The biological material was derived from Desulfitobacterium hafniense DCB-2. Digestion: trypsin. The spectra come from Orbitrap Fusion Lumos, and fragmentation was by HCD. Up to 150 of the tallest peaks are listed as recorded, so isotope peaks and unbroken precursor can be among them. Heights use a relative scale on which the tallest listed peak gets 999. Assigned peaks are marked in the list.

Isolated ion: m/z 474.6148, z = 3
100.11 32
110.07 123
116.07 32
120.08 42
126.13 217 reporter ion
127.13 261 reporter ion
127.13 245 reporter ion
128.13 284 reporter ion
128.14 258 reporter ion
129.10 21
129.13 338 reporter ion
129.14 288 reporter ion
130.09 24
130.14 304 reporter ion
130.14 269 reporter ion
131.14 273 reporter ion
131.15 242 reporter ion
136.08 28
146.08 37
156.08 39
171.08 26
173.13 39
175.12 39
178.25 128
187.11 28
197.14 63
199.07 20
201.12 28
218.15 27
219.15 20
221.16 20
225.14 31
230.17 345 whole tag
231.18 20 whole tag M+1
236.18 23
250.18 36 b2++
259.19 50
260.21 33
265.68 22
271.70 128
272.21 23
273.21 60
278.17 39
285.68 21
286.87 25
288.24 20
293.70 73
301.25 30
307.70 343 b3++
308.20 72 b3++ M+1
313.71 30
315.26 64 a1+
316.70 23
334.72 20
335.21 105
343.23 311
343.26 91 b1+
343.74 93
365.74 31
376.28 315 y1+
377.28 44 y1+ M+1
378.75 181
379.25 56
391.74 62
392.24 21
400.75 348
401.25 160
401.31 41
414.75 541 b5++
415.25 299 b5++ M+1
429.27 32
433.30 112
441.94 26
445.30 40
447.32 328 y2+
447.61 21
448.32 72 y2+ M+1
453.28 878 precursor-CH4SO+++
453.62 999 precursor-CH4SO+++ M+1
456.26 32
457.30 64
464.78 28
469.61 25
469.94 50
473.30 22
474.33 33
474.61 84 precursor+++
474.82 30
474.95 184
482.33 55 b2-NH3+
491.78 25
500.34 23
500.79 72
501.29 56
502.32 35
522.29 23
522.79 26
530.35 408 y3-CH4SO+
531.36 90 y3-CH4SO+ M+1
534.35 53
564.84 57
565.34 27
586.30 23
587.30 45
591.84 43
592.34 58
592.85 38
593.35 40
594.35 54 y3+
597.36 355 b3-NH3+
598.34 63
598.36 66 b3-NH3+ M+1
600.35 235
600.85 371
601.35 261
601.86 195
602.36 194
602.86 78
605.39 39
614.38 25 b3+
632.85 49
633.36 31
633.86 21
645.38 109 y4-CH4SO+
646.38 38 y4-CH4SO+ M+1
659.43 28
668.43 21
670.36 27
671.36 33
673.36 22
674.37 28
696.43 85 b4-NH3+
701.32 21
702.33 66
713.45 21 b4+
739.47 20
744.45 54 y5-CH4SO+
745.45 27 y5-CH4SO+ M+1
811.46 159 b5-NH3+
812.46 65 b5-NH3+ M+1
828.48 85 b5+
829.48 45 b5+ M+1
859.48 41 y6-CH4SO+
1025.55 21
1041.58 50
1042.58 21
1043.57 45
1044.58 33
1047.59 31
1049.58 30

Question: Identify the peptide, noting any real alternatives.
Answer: [TMT6plex]-IRDVDM[Oxidation]AK[TMT6plex] - 0.99

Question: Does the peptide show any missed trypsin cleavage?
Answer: 1, after R2.